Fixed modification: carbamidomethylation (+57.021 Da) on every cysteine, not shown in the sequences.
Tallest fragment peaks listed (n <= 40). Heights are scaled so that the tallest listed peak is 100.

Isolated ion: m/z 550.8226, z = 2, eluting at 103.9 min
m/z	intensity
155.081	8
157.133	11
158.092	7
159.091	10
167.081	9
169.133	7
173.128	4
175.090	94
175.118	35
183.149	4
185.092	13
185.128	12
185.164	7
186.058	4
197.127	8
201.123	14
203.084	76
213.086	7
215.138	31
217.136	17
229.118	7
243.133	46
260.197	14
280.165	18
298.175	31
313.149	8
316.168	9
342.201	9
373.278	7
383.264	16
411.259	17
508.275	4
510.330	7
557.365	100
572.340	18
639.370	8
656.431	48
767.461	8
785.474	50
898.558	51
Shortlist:
- AMLEVPSLIK (prob. 99%)
Modifications: none
Molecular formula: C50H89N11O14S
Calculated monoisotopic mass: 1099.6311 Da
Organism: Ruegeria pomeroyi
Precursor neutral mass: 1099.631 Da
Order not fixed by the main ion series: A1-M2, P6-S7, I9-K10
Labelled peaks: 167.081 PS-H2O internal | 169.133 VP-CO internal | 173.128 SL-CO internal | 175.090 a2 | 185.092 PS internal | 197.127 VP internal | 201.123 SL internal | 203.084 b2 | 215.138 LE-CO internal | 229.118 EV internal | 243.133 LE internal | 260.197 y2 | 280.165 PSL-H2O internal | 298.175 PSL internal | 316.168 b3 | 342.201 LEV internal | 373.278 y3 | 411.259 PSLI internal | 557.365 y5 | 656.431 y6 | 767.461 y7-H2O | 785.474 y7 | 898.558 y8

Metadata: The study covers Alteromonas macleodii and Ruegeria pomeroyi DSS-3. Experimental condition: strain: DSS-3; material: cells; medium: acetate. Digestion protease: trypsin. The spectra were recorded on Orbitrap Fusion.